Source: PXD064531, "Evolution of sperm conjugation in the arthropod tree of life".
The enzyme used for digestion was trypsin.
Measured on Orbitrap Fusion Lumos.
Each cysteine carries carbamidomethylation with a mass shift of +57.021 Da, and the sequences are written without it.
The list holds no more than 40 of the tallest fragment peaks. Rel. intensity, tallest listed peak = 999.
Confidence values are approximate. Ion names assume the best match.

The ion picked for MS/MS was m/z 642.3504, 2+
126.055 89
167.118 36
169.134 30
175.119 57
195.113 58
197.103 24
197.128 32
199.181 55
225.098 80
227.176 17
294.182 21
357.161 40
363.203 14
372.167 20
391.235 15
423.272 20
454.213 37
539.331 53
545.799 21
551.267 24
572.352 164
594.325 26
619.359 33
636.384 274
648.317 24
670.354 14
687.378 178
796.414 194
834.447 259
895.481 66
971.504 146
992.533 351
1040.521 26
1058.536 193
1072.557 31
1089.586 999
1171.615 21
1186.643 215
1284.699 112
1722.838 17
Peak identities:
mz,ion
175.119,y1
539.331,y5
636.384,y6
796.414,y7
895.481,y8
992.533,y9
1089.586,y10
1186.643,y11
195.113,b2
648.317,b6
619.359,y6-17
1072.557,y10-17
167.118,a2
169.134,internal PV-28
197.128,internal PV
294.182,internal PPV
357.161,internal PVC
391.235,internal PPPV
454.213,internal PPVC
551.267,internal PPPVC
Rank 1: PPPPVCPPPVAR
Probability correct: 99%
Calculated mass: 1282.6856 Da
Share of listed intensity explained: 63%
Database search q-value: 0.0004
Neutral mass: 1282.686 Da
Cleavage: one end was not made by the enzyme